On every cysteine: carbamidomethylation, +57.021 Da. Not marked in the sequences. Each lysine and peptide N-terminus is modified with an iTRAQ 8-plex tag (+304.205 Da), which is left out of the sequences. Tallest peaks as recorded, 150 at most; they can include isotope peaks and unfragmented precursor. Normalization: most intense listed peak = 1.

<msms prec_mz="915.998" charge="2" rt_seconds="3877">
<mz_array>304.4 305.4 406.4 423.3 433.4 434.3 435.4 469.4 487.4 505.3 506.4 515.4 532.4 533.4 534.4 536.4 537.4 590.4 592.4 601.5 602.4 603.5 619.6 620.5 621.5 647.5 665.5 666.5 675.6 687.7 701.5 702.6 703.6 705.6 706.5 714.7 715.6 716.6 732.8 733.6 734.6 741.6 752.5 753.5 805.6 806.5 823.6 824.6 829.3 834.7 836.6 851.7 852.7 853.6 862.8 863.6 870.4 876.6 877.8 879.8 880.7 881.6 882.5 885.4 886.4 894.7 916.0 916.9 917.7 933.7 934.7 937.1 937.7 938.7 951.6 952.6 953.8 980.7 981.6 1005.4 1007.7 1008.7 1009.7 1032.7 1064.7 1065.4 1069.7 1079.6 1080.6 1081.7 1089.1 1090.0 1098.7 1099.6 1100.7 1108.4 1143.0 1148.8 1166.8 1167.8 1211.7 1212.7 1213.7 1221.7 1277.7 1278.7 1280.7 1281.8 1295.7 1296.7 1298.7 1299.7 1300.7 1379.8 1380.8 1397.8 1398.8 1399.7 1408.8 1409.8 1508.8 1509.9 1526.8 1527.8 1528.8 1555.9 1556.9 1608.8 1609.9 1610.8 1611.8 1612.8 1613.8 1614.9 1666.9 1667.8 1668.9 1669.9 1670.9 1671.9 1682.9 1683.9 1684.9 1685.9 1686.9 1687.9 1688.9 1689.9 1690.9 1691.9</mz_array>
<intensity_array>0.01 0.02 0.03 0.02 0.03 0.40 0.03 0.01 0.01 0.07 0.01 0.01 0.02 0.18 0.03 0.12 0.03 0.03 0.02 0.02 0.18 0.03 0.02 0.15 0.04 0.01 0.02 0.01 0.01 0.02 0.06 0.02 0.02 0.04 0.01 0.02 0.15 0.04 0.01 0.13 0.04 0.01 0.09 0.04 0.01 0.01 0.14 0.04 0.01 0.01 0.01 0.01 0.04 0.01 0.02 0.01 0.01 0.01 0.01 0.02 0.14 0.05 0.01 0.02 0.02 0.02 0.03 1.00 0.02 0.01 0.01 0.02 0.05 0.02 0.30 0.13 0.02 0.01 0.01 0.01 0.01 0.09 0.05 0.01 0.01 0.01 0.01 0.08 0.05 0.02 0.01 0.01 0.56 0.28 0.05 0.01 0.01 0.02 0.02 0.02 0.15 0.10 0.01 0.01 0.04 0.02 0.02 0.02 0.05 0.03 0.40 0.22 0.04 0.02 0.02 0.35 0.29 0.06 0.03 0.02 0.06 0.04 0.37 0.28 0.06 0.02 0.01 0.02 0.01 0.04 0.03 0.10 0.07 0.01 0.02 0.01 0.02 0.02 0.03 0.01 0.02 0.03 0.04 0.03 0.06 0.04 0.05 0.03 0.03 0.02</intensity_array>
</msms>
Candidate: EVSIFGAASELFTR
Match confidence: 99%
PTMs: only the fixed ones; Molecular formula: C76[13C]7H131N20[15N]O25; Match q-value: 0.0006; Protein match: Hydroxymethylglutaryl-CoA lyase, mitochondrial (Hmgcl, P97519); Residues: 123-136; Observed mass: 1829.981 Da; Order not fixed by the main ion series: T13-R14
Annotated peaks: 423.3 y3, 434.3 b1, 435.4 b1 iso1, 505.3 a2, 515.4 b2-H2O, 533.4 b2, 534.4 b2 iso1, 536.4 y4, 537.4 y4 iso1, 592.4 a3, 602.4 b3-H2O, 620.5 b3, 621.5 b3 iso1, 665.5 y5, 705.6 a4, 715.6 b4-H2O, 716.6 b4-H2O iso1, 733.6 b4, 752.5 y6, 753.5 y6 iso1, 823.6 y7, 824.6 y7 iso1, 852.7 a5, 880.7 b5, 881.6 b5 iso1, 937.7 b6, 938.7 b6 iso1, 951.6 y9, 952.6 y9 iso1, 1008.7 b7, 1009.7 b7 iso1, 1079.6 b8, 1098.7 y10, 1099.6 y10 iso1, 1148.8 b9-H2O, 1166.8 b9, 1167.8 b9 iso1, 1211.7 y11, 1212.7 y11 iso1, 1280.7 y12-H2O, 1295.7 b10, 1296.7 b10 iso1, 1298.7 y12, 1299.7 y12 iso1, 1379.8 y13-H2O, 1397.8 y13, 1398.8 y13 iso1, 1408.8 b11, 1409.8 b11 iso1, 1555.9 b12, 1556.9 b12 iso1

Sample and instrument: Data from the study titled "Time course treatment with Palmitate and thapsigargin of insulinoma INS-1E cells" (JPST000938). Biological source: Rattus rattus. Sample conditions: material: INS-1E insulinoma cells; strain: INS-1E. Digestion enzyme: trypsin. Peptides were fragmented with CID and the spectra were recorded on LTQ Orbitrap Velos. Fragment m/z values are accurate only to about 0.5.